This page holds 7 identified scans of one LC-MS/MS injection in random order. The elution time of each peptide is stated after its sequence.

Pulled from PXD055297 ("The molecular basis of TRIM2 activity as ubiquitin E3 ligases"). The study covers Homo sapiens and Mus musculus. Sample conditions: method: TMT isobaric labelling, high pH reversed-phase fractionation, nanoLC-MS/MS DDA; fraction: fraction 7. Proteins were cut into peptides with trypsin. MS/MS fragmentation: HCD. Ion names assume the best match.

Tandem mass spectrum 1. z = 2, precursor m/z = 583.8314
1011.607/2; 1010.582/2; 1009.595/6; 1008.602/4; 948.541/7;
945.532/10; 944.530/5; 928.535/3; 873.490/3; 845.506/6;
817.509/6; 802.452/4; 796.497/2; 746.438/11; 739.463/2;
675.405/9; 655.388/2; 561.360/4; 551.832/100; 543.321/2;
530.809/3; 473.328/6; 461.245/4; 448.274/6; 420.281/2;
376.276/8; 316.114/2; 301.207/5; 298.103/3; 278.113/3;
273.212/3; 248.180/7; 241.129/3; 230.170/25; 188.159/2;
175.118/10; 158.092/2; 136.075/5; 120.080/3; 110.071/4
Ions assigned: imm F 120.080 | y1-NH3 158.092 | y1 175.118 | cleaved tag 230.170 | a1 273.212 | b1 301.207 | a2 420.281 | b2 448.274 | precursor-CH4SO^2+ 551.832 | b3 561.360 | y6-CH4SO 655.388 | b4 675.405 | b5 746.438 | y7-CH4SO 802.452 | a6 817.509 | b6 845.506
Leading candidate: (tmt)-AFLNAVM(ox)R - almost certain
RT: 55.3 min

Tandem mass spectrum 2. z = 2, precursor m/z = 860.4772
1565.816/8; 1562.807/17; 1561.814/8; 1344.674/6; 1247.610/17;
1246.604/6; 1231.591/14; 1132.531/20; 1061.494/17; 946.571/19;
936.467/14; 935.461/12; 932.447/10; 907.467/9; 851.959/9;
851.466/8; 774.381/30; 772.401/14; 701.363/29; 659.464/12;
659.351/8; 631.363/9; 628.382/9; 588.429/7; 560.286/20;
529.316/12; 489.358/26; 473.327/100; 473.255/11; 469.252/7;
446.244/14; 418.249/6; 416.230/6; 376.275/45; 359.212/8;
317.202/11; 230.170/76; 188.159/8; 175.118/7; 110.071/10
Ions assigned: cleaved tag 230.170 | b1 317.202 | y1 376.275 | a2 418.249 | b2 446.244 | y2 489.358 | b3 560.286 | y3 588.429 | a4 631.363 | b4 659.351 | y4 659.464 | b5 774.381 | precursor-H2O^2+ 851.466 | precursor-NH3^2+ 851.959 | b7 932.447 | y7 946.571 | b8 1061.494 | b9 1132.531 | b10 1231.591 | b11 1344.674
Leading candidate: (tmt)-SENVDSAEAVLK(tmt) - almost certain
RT: 54.3 min

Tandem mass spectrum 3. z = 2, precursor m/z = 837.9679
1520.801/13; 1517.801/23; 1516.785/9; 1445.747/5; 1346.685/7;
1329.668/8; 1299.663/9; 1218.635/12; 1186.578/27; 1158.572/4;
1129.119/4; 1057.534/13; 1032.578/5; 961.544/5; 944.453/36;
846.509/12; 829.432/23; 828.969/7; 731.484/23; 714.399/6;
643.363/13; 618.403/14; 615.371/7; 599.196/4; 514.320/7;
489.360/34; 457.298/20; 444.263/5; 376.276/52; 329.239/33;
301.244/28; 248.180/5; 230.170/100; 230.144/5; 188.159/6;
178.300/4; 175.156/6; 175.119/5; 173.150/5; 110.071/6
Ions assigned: cleaved tag 230.170 | a1 301.244 | b1 329.239 | y1 376.276 | b2 457.298 | y2 489.360 | b3 514.320 | a4 615.371 | y3 618.403 | b4 643.363 | b5 714.399 | y4 731.484 | precursor-H2O^2+ 828.969 | b6 829.432 | y5 846.509 | b7 944.453 | y6 961.544 | y7 1032.578 | b8 1057.534 | b9 1186.578 | y9 1218.635 | b10 1299.663 | y10-NH3 1329.668
Leading candidate: (tmt)-VQGEADDLEIK(tmt) - almost certain
RT: 55.9 min

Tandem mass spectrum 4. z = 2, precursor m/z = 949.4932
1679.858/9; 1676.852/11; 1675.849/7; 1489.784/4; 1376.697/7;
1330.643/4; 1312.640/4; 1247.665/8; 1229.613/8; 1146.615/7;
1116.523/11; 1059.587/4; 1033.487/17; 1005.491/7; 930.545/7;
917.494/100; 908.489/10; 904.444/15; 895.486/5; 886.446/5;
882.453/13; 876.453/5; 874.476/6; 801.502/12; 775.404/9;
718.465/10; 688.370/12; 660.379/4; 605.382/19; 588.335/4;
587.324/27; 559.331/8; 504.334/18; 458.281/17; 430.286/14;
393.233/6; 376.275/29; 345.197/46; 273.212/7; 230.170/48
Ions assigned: cleaved tag 230.170 | b1 345.197 | y1 376.275 | a2 430.286 | b2 458.281 | y2 504.334 | a3 559.331 | b3 587.324 | y3 605.382 | a4 660.379 | b4 688.370 | y4 718.465 | b5 775.404 | y5-CH4SO 801.502 | a6 876.453 | b6 904.444 | precursor-CH4SO^2+ 917.494 | y6-CH4SO 930.545 | a7 1005.491 | b7 1033.487 | y7-CH4SO 1059.587 | b8-CH4SO 1116.523 | y8-CH4SO 1146.615 | b9-CH4SO 1229.613 | y9-CH4SO 1247.665 | y11-CH4SO 1489.784
Leading candidate: (tmt)-DIETSEEM(ox)LTQK(tmt) - almost certain
RT: 52.5 min

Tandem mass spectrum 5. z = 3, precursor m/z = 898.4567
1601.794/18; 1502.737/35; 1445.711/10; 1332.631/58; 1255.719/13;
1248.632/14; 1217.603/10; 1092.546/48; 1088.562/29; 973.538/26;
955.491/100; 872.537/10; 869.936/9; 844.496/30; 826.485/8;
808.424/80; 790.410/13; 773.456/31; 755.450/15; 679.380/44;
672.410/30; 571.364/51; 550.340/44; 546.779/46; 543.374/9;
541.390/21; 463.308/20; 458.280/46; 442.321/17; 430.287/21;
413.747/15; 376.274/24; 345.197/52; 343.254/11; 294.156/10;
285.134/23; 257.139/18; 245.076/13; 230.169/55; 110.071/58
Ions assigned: imm H 110.071 | cleaved tag 230.169 | int ED 245.076 | int HF-CO 257.139 | int HF 285.134 | int GVH 294.156 | b1 345.197 | y1 376.274 | a2 430.287 | b2 458.280 | y2 463.308 | a3 543.374 | y7^2+ 546.779 | y3 550.340 | b3 571.364 | b4 672.410 | y4 679.380 | b5-H2O 755.450 | b5 773.456 | y5-H2O 790.410 | y5 808.424 | b6-H2O 826.485 | b6 844.496 | b14^2+ 869.936 | y6 955.491 | b7 973.538 | b8 1088.562 | y7 1092.546 | b9 1217.603 | y9 1248.632 | b10 1332.631 | b11 1445.711 | b12 1502.737 | b13 1601.794
Leading candidate: (tmt)-DIITTAEDEDLGVHFEESSK(tmt) - almost certain
RT: 76.0 min

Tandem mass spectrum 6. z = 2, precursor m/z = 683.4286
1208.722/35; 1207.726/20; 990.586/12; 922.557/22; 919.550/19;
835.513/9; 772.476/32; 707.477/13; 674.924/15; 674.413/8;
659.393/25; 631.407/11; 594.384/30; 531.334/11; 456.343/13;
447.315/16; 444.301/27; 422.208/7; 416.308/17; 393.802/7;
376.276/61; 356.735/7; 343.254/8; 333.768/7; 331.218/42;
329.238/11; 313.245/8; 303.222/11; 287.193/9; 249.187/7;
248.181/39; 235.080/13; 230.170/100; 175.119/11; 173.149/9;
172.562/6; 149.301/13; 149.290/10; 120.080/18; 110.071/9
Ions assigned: imm F 120.080 | cleaved tag 230.170 | a1 303.222 | b1 331.218 | y1 376.276 | a2 416.308 | b2 444.301 | y2 447.315 | b3 531.334 | y3 594.384 | b4 659.393 | precursor-NH3^2+ 674.924 | y4 707.477 | b5 772.476 | y5 835.513 | b6 919.550 | y6 922.557 | b7 990.586
Leading candidate: (tmt)-TISQLFAK(tmt) - almost certain
RT: 76.8 min

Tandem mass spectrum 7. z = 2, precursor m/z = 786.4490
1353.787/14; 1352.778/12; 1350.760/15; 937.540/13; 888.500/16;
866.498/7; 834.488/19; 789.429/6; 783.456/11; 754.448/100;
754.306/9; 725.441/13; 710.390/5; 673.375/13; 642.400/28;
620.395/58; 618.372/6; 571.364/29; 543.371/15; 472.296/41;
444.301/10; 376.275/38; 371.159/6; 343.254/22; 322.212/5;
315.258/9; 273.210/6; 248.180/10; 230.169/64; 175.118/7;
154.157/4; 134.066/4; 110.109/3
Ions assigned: cleaved tag 230.169 | a1 315.258 | b1 343.254 | y1 376.275 | a2 444.301 | b2 472.296 | a3 543.371 | b3 571.364 | y3 620.395 | b4 642.400 | b5-CH4SO 725.441 | precursor-CH4SO^2+ 754.448 | y4 783.456 | b5 789.429 | y5-CH4SO 866.498 | b6-CH4SO 888.500
Leading candidate: (tmt)-LEVAM(ox)YPFK(tmt) - almost certain
RT: 74.4 min